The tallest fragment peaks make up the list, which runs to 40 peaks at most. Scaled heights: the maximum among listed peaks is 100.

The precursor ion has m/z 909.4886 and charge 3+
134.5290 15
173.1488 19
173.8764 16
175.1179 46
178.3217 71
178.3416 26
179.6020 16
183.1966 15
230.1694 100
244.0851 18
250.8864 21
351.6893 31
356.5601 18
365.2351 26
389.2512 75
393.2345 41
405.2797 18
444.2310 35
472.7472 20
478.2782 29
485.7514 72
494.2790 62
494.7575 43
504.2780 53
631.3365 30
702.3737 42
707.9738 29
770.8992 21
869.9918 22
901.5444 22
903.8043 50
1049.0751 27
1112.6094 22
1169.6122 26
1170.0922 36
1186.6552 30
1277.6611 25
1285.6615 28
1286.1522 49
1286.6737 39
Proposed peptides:
  [TMT6plex]-YTHAANTVVYSSNK[TMT6plex]IDDTIR (secure, 99%)
Modifications: a TMT 6/10/11-plex tag on the N-terminus and a TMT 6/10/11-plex tag on K14
Monoisotopic mass: 2725.4441 Da
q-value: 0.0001
Protein: WD repeat-containing protein 82 (WDR82, Q6UXN9)
Taxon: Homo sapiens
Measured neutral mass: 2725.444 Da
Order not fixed by the main ion series: A5-N6, Y10-D16, T18-I19
Assigned peaks: y1 (175.1179), cleaved tag (230.1694), b4^2 (351.6893), a1 (365.2351), y3 (389.2512), b1 (393.2345), b6^2 (444.2310), b7-H2O^2 (485.7514), b2 (494.2790), b7^2 (494.7575), y4 (504.2780), b3 (631.3365), b4 (702.3737), y11^2 (770.8992), y13^2 (869.9918), prec-NH3^3 (903.8043), b17^2 (1169.6122), b9 (1186.6552)

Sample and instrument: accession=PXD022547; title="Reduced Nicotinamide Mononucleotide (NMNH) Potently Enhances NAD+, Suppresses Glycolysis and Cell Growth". Biological source: Homo sapiens. Digestion was done with trypsin. Recorded with HCD fragmentation (instrument: Orbitrap Fusion Lumos).